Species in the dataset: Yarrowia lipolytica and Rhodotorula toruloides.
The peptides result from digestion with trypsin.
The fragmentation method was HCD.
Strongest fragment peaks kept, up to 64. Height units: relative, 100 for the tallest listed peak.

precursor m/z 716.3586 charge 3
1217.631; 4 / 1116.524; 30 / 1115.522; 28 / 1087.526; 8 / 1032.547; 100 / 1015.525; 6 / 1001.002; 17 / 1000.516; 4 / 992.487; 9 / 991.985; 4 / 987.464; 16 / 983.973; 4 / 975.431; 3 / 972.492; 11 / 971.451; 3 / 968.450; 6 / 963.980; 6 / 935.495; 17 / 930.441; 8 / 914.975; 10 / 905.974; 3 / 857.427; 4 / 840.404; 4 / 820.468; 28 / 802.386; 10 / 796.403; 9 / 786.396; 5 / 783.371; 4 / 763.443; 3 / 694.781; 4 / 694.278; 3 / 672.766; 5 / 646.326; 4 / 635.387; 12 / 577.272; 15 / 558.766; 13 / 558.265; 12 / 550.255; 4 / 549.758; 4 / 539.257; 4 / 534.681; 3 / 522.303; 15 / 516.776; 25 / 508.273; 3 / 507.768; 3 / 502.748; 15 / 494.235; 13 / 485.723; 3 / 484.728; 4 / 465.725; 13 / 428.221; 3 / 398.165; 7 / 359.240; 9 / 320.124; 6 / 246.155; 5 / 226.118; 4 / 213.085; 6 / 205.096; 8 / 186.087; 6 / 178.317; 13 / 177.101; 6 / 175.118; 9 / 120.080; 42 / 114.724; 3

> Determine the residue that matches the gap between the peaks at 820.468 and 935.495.
It works out to 115.027, which fits aspartate (D) (residue mass 115.027).

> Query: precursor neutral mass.
2146.054 Da; that is (m/z − 1.00728) times 3.

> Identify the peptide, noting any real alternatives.
FGDTRPQQGQPDGQLYLAR
Match confidence: confident

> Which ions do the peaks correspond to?
1032.55 y9, 120.08 imm(F), 1116.52 b10 iso1, 820.47 y7, 1115.52 b10, 516.78 y9^2, 935.50 y8, 987.46 b9, 577.27 b5, 522.30 y4, 494.24 b9^2, 558.77 b10^2 iso1, 465.73 b8^2, 558.27 b10^2, 635.39 y5, 802.39 b7, 992.49 y18-17^2 iso1, 359.24 y3, 175.12 y1, 205.10 b2, 1087.53 a10, 930.44 b8, 398.17 int. GQPD, 186.09 int. QG, 213.09 int. PD, 320.12 b3, 1015.53 y9-17, 177.10 a2, 246.16 y2, 991.99 y18-17^2, 539.26 int. PQQGQ, 1217.63 y11, 226.12 int. PQ, 508.27 y9-18^2 iso1, 507.77 y9-18^2, 485.72 b9-17^2, 763.44 y6